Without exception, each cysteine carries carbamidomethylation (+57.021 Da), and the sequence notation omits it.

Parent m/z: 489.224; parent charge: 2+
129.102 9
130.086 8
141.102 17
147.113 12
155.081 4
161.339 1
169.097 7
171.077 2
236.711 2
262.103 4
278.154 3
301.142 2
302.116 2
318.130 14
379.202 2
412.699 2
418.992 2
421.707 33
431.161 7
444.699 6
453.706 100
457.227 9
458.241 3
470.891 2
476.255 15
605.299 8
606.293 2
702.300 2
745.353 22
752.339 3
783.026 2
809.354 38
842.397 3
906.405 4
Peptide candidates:
- APGM[+15.9949]EPTMK (confident, 99%)
Bonds covered: 8 of 8
Protein: CCR4-NOT transcription complex subunit 2 (CNOT2, Q9NZN8)
Residues: 482-490
Observed mass: 976.433 Da
Stretches of unproven order: none
Peak identities: 147.113 y1 +K; 278.154 y2 +M; 379.202 y3 +T; 476.255 y4 +P; 605.299 y5 +E; 752.339 y6 +M[+15.9949]; 809.354 y7 +G; 906.405 y8 +P; 453.706 y8 2+; 169.097 b2 +AP; 129.102 y1-H2O; 130.086 y1-NH3; 458.241 y4-H2O; 745.353 y7-CH4SO; 421.707 y8-CH4SO 2+; 444.699 y8-H2O 2+; 141.102 a2; 457.227 parent-CH4SO 2+; 155.081 internal PG; 302.116 internal PGM[+15.9949]; 431.161 internal PGM[+15.9949]E

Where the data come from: The sample analysed here came from Homo sapiens. The digest was prepared with trypsin. Fragmented using HCD.